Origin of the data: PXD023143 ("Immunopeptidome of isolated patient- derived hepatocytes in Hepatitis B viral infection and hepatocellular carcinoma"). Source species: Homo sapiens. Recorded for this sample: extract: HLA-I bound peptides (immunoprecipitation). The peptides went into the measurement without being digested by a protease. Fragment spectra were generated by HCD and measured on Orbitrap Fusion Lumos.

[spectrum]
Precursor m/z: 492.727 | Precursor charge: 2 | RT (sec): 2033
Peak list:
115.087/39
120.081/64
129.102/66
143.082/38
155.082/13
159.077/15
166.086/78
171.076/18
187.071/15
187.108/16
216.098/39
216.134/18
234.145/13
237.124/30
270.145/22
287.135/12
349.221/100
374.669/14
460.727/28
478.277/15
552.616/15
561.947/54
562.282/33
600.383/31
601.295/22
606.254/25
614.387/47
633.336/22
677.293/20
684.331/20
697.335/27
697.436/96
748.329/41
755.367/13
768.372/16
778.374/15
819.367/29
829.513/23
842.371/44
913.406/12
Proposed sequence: AANKSEM(+15.99)AF
Estimated confidence: 0.99
PTMs: oxidation on M7
Elemental formula: C41H65N11O15S
Calculated mass: 983.4382 Da
Matched intensity: 39%
Backbone bonds with an ion: 5 of 8
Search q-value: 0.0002
Protein match: Melanoma-associated antigen D1 (MAGED1, Q9Y5V3)
Residues: 138-146
Fragment matches: a(2) = 115.087 | imm(F) = 120.081 | b(2) = 143.082 | y(1) = 166.086 | y(2) = 237.124 | b(7) 2+ = 374.669 | parent-CH4SO 2+ = 460.727 | b(6) = 601.295 | b(7)-CH4SO = 684.331 | b(7) = 748.329 | b(8)-CH4SO = 755.367 | y(7)-CH4SO = 778.374 | b(8) = 819.367 | y(7) = 842.371 | y(8) = 913.406